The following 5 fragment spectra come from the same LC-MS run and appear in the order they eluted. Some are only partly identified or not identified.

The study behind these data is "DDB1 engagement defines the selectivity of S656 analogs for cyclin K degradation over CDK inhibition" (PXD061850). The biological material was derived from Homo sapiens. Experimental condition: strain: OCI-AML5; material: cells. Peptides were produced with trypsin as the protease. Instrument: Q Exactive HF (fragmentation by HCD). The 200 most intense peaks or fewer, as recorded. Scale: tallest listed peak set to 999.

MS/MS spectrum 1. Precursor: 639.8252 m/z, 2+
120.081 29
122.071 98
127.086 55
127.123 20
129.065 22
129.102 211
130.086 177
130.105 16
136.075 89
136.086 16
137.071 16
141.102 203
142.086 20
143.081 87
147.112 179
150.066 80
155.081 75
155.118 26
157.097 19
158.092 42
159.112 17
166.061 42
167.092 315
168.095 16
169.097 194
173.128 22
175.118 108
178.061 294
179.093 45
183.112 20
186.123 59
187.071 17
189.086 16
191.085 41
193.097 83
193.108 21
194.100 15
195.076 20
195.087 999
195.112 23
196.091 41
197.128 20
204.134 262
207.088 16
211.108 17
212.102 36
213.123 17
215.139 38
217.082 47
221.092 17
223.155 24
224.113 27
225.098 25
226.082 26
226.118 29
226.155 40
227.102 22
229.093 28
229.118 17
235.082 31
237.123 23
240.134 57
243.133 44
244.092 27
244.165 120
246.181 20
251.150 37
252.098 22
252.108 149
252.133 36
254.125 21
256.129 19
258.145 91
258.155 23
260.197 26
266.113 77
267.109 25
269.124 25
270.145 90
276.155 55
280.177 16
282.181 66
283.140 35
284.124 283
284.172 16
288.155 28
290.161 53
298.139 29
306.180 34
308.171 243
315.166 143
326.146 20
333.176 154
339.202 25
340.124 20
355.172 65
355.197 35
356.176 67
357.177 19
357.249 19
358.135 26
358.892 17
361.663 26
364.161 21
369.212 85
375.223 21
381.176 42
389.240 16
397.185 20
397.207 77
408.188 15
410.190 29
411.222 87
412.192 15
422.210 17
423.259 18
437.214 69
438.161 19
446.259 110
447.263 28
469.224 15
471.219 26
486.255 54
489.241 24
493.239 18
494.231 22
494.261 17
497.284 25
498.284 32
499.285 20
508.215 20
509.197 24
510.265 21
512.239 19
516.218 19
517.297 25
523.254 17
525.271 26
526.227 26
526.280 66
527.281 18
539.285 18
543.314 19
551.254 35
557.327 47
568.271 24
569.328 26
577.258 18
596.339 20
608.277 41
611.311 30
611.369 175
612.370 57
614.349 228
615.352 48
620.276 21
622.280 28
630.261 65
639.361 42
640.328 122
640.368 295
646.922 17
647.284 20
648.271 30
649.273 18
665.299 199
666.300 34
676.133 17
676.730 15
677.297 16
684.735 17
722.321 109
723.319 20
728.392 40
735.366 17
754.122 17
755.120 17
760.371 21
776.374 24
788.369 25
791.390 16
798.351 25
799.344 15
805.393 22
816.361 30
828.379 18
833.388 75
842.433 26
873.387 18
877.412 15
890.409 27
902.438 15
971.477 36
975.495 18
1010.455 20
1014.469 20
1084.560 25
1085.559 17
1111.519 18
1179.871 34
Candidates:
1. GHLENNPALE(cam)K - moderate, 75%
Identified fragments:
y_1 147.11
y_2 333.18
y_3 446.26
y_4 517.30
y_5 614.35
y_6 728.39
y_7 842.43
y_8 971.48
y_9 1084.56
y_10++ 611.31
b_2 195.09
b_3 308.17
b_4 437.21
b_5 551.25
b_6 665.30
b_8 833.39
y_1-H2O 129.10
y_1-NH3 130.09
y_2-H2O 315.17
y_4-H2O 499.29
y_5-H2O 596.34
b_3-H2O 290.16
b_6-H2O 647.28
b_6-NH3 648.27
b_8-NH3 816.36
b_8-H2O++ 408.19
a_2 167.09
a_3 280.18
a_8 805.39
internal PAL 282.18
internal NPA 283.14
internal NNP 326.15
internal ENN-H2O 340.12
internal LEN 357.18
internal ENN 358.14
internal LENN 471.22
internal HLEN 494.23
y_1-H2O isotope 130.11
a_2 isotope 168.10
b_2 isotope 196.09
y_3 isotope 447.26
y_5 isotope 615.35
b_6-NH3 isotope 649.27
b_6 isotope 666.30
y_9 isotope 1085.56

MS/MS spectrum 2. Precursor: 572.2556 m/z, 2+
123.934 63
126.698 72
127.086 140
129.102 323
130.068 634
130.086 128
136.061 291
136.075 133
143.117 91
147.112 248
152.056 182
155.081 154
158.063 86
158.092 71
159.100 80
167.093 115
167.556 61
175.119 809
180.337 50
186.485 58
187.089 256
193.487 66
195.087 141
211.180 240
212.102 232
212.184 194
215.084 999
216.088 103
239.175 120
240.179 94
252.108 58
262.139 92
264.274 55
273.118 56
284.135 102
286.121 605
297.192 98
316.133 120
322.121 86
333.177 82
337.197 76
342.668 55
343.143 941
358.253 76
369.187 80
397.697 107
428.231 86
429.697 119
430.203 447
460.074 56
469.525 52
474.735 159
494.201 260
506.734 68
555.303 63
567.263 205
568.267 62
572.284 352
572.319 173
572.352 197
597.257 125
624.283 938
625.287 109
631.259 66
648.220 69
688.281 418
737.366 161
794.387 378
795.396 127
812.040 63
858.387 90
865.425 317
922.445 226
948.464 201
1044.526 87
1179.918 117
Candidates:
1. (+26)-MGAGLGHGM(ox)DR - high, 85%
Identified fragments:
y_1 175.12
y_4 494.20
y_5 631.26
y_5++ 316.13
y_6 688.28
y_8 858.39
y_8++ 429.70
b_1 158.06
b_2 215.08
b_3 286.12
b_4 343.14
y_1-NH3 158.09
y_2-NH3 273.12
y_4-CH4SO 430.20
y_5-CH4SO 567.26
y_5-CH4SO++ 284.14
y_6-CH4SO 624.28
y_7-CH4SO 737.37
y_8-CH4SO 794.39
y_8-CH4SO++ 397.70
y_9-CH4SO 865.43
y_10-CH4SO 922.45
a_1 130.07
a_2 187.09
internal GH-CO 167.09
internal GH 195.09
internal GHG 252.11
b_2 isotope 216.09
y_5-CH4SO isotope 568.27
y_6-CH4SO isotope 625.29
y_8-CH4SO isotope 795.40

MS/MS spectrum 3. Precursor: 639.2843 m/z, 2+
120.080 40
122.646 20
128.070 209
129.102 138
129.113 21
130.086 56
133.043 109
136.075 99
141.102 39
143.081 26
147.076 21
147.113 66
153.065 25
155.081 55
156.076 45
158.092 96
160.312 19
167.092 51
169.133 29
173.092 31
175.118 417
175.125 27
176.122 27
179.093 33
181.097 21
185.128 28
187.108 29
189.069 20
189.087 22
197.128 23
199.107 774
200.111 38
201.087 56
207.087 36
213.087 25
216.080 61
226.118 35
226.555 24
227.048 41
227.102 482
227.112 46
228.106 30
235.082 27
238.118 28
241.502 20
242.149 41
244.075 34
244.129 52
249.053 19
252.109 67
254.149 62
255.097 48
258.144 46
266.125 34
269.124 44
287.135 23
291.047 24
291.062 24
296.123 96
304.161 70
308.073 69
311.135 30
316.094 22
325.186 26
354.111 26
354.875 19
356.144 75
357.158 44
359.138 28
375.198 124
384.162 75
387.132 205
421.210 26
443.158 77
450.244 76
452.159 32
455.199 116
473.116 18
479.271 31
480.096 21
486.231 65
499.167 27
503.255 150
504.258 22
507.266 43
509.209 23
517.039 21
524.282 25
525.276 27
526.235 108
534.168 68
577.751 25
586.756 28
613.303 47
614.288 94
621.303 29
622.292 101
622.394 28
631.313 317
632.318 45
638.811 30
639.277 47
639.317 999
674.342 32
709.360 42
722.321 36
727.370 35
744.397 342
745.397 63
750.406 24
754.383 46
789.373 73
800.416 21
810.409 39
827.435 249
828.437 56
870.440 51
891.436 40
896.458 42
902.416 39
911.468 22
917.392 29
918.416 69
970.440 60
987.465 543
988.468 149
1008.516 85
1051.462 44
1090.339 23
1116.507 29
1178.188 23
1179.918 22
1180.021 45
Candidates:
1. (+26)-AEC(cam)M(ox)LQQAER - high, 90%
Identified fragments:
y_1 175.12
y_2 304.16
y_3 375.20
y_4 503.26
y_5 631.31
y_6 744.40
y_7 891.44
y_8 1051.46
y_8++ 526.24
b_2 227.10
b_3 387.13
b_4 534.17
y_1-NH3 158.09
y_2-NH3 287.14
y_4-NH3 486.23
y_5-H2O 613.30
y_5-NH3 614.29
y_6-NH3 727.37
y_7-CH4SO 827.44
y_8-CH4SO 987.47
y_9-CH4SO 1116.51
a_2 199.11
a_3 359.14
internal AE-CO 173.09
internal AE 201.09
internal LQ 242.15
internal C(cam)M(ox) 308.07
imm R 129.11
imm C(cam) 133.04
y_1 isotope 176.12
a_2 isotope 200.11
b_2 isotope 228.11
y_4 isotope 504.26
y_5 isotope 632.32
y_6 isotope 745.40
y_7-CH4SO isotope 828.44
y_8-CH4SO isotope 988.47

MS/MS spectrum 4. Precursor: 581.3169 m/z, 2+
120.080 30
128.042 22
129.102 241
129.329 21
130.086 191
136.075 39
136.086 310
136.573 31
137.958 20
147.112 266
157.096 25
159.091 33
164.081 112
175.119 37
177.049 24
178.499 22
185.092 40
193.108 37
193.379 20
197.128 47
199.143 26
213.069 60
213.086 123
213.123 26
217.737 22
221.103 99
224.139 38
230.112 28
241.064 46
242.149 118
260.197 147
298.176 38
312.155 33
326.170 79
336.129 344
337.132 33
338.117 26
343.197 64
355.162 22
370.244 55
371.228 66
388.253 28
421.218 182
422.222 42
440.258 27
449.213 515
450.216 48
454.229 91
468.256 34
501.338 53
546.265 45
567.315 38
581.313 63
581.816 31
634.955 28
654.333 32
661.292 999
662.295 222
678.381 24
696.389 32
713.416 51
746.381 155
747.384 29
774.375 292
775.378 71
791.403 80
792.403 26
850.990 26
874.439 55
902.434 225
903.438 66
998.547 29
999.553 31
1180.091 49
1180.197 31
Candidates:
1. (+26)-HGDLPDIQIK - high, 90%
Identified fragments:
y_1 147.11
y_2 260.20
y_3 388.25
y_4 501.34
y_6 713.42
y_9 998.55
b_1 164.08
b_2 221.10
b_3 336.13
b_4 449.21
b_5 546.27
b_6 661.29
b_7 774.38
b_8 902.43
y_1-H2O 129.10
y_1-NH3 130.09
y_3-H2O 370.24
y_3-NH3 371.23
y_6-NH3 696.39
a_1 136.09
a_2 193.11
a_4 421.22
a_7 746.38
a_8 874.44
precursor++ 581.31
internal PD-CO 185.09
internal PD 213.09
internal IQ 242.15
internal DLP 326.17
internal PDIQ 454.23
internal PDIQI 567.32
b_3 isotope 337.13
a_4 isotope 422.22
b_4 isotope 450.22
precursor++ isotope 581.82
b_6 isotope 662.30
a_7 isotope 747.38
b_7 isotope 775.38
b_8 isotope 903.44
y_9 isotope 999.55

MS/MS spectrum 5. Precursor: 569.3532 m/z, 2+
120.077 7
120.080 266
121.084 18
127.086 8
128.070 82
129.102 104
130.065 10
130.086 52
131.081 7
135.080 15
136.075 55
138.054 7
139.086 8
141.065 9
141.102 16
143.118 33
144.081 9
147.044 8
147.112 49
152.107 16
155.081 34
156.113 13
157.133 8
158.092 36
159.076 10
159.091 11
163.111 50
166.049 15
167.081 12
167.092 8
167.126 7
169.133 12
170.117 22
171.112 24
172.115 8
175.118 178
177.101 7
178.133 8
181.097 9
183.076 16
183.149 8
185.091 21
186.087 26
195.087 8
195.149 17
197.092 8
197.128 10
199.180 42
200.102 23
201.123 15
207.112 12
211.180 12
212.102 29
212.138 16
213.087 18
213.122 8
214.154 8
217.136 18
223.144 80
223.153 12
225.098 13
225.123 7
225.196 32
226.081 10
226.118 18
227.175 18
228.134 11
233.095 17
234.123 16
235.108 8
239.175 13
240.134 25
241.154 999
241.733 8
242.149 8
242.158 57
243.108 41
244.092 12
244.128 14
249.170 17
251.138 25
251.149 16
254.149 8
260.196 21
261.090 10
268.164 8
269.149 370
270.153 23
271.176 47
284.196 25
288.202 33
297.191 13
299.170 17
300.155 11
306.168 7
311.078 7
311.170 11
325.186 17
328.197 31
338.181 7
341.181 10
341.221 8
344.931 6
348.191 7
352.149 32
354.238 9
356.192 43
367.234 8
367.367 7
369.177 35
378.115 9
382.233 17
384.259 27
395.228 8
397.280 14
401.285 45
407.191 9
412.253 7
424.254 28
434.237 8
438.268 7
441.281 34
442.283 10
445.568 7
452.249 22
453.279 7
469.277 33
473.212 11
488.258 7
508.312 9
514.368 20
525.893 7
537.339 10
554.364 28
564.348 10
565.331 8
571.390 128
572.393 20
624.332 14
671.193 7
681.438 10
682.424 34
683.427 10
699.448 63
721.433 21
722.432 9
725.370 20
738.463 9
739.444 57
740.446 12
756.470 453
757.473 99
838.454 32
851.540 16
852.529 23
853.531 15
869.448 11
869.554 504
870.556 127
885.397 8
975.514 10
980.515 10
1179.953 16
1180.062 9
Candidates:
1. (+26)-ELLGQGLLLR - high, 85%
Identified fragments:
y_1 175.12
y_2 288.20
y_3 401.29
y_4 514.37
y_5 571.39
y_6 699.45
y_7 756.47
y_8 869.55
b_2 269.15
b_3 382.23
b_6 624.33
y_1-NH3 158.09
y_2-NH3 271.18
y_3-NH3 384.26
y_5-NH3 554.36
y_6-NH3 682.42
y_7-NH3 739.44
y_8-NH3 852.53
b_2-H2O 251.14
a_1 128.07
a_2 241.15
a_3 354.24
internal LG-CO 143.12
internal LG 171.11
internal GQ 186.09
internal LL-CO 199.18
internal LL 227.18
internal GQG 243.11
internal LLG 284.20
internal LGQ 299.17
internal LGQG 356.19
internal GLLL 397.28
internal LLGQ 412.25
a_2 isotope 242.16
b_2 isotope 270.15
y_5 isotope 572.39
y_6-NH3 isotope 683.43
y_7-NH3 isotope 740.45
y_7 isotope 757.47
y_8-NH3 isotope 853.53
y_8 isotope 870.56